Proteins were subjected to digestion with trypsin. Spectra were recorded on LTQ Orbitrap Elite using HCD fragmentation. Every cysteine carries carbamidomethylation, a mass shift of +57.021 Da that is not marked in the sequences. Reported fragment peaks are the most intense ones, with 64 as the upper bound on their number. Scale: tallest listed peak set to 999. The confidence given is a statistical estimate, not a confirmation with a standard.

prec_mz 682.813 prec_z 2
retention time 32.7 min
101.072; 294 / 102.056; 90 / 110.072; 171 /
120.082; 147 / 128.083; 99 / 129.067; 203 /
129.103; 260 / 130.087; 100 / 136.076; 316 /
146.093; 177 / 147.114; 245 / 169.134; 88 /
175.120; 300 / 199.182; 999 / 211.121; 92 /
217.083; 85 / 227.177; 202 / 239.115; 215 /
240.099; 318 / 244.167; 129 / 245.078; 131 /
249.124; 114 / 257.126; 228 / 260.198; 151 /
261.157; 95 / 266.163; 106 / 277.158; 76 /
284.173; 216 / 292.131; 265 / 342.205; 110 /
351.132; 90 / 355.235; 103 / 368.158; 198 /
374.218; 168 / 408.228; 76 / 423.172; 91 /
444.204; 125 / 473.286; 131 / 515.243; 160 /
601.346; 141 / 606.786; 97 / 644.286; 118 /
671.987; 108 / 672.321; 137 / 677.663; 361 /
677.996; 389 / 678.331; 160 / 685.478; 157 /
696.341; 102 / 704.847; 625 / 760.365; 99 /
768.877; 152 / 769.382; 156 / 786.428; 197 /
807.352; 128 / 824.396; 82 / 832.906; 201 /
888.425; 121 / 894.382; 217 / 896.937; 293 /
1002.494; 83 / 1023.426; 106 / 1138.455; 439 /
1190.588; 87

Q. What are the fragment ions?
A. 147.114 -> y1 +K; 284.173 -> y2 +H; 444.204 -> y3 +C; 515.243 -> y4 +A; 644.286 -> y5 +E; 807.352 -> y6 +Y; 894.382 -> y7 +S; 1023.426 -> y8 +E; 1138.455 -> y9 +D; 227.177 -> b2 +LI; 342.205 -> b3 +D; 129.103 -> y1-H2O; 130.087 -> y1-NH3; 266.163 -> y2-H2O; 199.182 -> a2; 102.056 -> E immonium; 110.072 -> H immonium; 136.076 -> Y immonium

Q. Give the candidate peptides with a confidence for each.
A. LIDESYEACHK
Estimated probability: 99%
Other contenders: none

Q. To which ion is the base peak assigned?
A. The ion observed at m/z 199.182 is a2. It represents the first 2 residues (LI), charge 1+, minus CO.